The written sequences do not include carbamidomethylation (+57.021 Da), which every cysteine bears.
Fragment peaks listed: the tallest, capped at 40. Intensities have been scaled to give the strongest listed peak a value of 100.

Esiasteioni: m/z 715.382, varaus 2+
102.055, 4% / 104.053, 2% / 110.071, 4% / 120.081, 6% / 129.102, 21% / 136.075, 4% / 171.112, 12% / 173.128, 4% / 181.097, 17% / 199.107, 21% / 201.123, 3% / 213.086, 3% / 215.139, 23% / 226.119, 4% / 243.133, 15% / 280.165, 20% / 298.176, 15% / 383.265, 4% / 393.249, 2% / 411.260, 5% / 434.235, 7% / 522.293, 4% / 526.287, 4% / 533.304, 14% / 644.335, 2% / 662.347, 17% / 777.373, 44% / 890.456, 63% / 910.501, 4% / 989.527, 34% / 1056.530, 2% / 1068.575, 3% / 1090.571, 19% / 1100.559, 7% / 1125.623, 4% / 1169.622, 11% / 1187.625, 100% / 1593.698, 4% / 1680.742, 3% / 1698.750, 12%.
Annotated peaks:
| m/z | ion |
|---|---|
| 434.235 | y4 |
| 533.304 | y5 +V |
| 662.347 | y6 +E |
| 777.373 | y7 +D |
| 890.456 | y8 +I |
| 989.527 | y9 +V |
| 1090.571 | y10 +T |
| 1187.625 | y11 +P |
| 243.133 | b2 +LE |
| 102.055 | y1-H2O |
| 644.335 | y6-H2O |
| 1169.622 | y11-H2O |
| 522.293 | b5-H2O |
| 215.139 | a2 |
| 171.112 | internal-PT-CO |
| 173.128 | internal-TV-CO |
| 181.097 | internal-PT-H2O |
| 199.107 | internal-PT |
| 201.123 | internal-TV |
| 280.165 | internal-PTV-H2O |
| 298.176 | internal-PTV |
| 411.260 | internal-PTVI |
| 526.287 | internal-PTVID |
Candidate sequences:
1. LEPTVIDEVRTGT - near certain, 99%
Molecular formula: C61H104N16O23; Calculated monoisotopic mass: 1428.7460 Da; Share of listed intensity explained: 84%; Bonds covered: 8 of 12; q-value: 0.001; Measured neutral mass: 1428.749 Da; Residues whose order the peaks leave open: L1-E2, R10-T13

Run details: Origin (species): Mus musculus. The workflow contained no protease digestion step. Recorded on Q Exactive.